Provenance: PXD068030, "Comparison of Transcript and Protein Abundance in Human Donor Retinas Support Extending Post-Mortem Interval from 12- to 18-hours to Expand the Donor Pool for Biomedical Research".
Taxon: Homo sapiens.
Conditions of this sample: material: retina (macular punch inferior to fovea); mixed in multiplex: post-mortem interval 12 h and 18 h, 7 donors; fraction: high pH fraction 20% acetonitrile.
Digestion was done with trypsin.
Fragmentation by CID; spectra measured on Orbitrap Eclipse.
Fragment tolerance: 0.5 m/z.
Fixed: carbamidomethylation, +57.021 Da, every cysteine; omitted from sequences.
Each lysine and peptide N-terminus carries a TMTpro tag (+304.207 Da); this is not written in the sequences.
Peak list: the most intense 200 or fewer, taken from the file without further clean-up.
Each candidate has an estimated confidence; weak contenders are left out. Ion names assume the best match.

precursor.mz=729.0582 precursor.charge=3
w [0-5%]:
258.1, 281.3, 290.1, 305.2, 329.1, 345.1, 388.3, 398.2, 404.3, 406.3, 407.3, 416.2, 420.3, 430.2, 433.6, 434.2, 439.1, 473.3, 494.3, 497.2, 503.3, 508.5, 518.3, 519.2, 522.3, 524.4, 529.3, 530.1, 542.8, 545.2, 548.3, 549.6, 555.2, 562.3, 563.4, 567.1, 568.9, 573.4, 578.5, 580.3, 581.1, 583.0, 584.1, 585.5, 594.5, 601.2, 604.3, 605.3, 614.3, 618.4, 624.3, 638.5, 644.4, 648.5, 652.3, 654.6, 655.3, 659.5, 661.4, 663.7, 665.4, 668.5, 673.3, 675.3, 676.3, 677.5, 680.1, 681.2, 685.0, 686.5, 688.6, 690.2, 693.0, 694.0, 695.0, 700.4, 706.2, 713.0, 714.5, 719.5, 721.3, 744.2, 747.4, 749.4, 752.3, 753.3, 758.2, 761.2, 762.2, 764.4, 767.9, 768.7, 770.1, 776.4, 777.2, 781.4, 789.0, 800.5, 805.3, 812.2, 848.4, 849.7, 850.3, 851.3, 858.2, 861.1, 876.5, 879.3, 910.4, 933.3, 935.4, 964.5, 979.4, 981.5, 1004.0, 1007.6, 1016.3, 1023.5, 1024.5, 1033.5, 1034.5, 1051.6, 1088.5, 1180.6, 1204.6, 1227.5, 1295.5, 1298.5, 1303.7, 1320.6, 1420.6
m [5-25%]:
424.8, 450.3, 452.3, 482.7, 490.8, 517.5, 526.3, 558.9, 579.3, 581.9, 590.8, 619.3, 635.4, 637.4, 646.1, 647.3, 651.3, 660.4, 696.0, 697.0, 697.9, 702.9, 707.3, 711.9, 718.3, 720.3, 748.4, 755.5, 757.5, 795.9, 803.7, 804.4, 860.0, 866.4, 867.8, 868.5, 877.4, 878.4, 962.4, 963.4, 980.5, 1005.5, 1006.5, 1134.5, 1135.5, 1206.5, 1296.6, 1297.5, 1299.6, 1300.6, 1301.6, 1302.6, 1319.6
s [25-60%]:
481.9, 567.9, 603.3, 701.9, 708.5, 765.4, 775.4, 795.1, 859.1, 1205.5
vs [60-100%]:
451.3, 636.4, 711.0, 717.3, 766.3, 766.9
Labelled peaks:
m/z 451.3: y1
m/z 579.3: y2
m/z 636.4: y3
m/z 765.4: y4
m/z 866.4: y5
m/z 980.5: y6
m/z 490.8: y6²⁺
m/z 1051.6: y7
m/z 1180.6: y8
m/z 590.8: y8²⁺
m/z 406.3: b1
m/z 519.2: b2
m/z 647.3: b3
m/z 748.4: b4
m/z 877.4: b5
m/z 1005.5: b6
m/z 1134.5: b7
m/z 567.9: b7²⁺
m/z 1205.5: b8
m/z 603.3: b8²⁺
m/z 1319.6: b9
m/z 660.4: b9²⁺
m/z 711.0: b10²⁺
m/z 775.4: b11²⁺
m/z 803.7: b12²⁺
m/z 867.8: b13²⁺
m/z 747.4: y4-H2O
m/z 962.4: y6-H2O
m/z 1301.6: b9-H2O
m/z 701.9: b10-H2O²⁺
m/z 766.3: b11-H2O²⁺
m/z 795.1: b12-H2O²⁺
m/z 859.1: b13-H2O²⁺
m/z 619.3: a3 or y3-NH3
m/z 452.3: y1+i
m/z 580.3: y2+i
m/z 637.4: y3+i
m/z 648.5: b3+i
m/z 749.4: b4+i
m/z 878.4: b5+i
m/z 981.5: y6+i
m/z 1006.5: b6+i
m/z 1135.5: b7+i
m/z 1206.5: b8+i
m/z 1302.6: b9-H2O+i
m/z 1320.6: b9+i
Peptide candidates: {"TLQTEQEANTEGQK": "99%"}
Modifications: only the fixed ones
Elemental formula: C79[13C]14H155N21[15N]4O34
Precursor mass error: +0.4 ppm
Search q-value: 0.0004
Protein's organism: Homo sapiens
Neutral mass: 2184.153 Da
Order taken from the database: none